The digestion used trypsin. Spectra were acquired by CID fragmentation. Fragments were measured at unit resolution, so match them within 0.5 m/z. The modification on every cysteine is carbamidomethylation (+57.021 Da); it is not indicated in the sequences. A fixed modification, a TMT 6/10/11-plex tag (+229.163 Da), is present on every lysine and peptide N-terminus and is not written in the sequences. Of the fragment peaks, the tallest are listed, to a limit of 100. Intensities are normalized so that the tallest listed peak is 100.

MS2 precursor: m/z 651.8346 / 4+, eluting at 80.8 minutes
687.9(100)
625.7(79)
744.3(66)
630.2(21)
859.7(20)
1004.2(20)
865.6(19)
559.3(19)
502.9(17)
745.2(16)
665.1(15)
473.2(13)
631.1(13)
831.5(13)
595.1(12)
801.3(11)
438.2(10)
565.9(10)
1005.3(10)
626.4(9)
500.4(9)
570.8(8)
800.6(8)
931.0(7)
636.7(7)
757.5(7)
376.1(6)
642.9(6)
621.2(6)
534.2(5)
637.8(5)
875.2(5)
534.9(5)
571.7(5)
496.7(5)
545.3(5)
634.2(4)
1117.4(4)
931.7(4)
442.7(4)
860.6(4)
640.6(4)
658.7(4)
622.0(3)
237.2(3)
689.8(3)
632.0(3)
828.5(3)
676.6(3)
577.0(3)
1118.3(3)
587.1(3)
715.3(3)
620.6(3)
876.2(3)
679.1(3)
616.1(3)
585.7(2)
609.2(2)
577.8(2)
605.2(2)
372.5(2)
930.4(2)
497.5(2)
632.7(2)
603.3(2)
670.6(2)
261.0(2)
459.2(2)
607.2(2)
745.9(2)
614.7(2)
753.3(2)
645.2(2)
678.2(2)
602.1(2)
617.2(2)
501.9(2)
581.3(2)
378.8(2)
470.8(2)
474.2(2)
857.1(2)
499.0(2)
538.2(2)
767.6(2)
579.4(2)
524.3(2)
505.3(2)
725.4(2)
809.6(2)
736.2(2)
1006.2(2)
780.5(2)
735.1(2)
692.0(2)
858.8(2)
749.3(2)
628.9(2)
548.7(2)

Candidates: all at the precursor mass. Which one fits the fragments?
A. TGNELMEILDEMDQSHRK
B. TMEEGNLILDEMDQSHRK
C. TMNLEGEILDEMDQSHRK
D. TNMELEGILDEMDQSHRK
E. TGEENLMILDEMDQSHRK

Choose A, TGNELMEILDEMDQSHRK.

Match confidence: very strong
Annotation:
y9^2 687.9
b5 or y10^2 744.3
y8^2 630.2
b7 1004.2
y12^2 865.6
b8^2 559.3
b7^2 502.9
y11^2 801.3
b6^2 438.2
y7^2 565.9
b7+i 1005.3
y6^2 500.4
y13^2 931.0
y1 376.1
b6 875.2
b8 1117.4
b8+i 1118.3
b6+i 876.2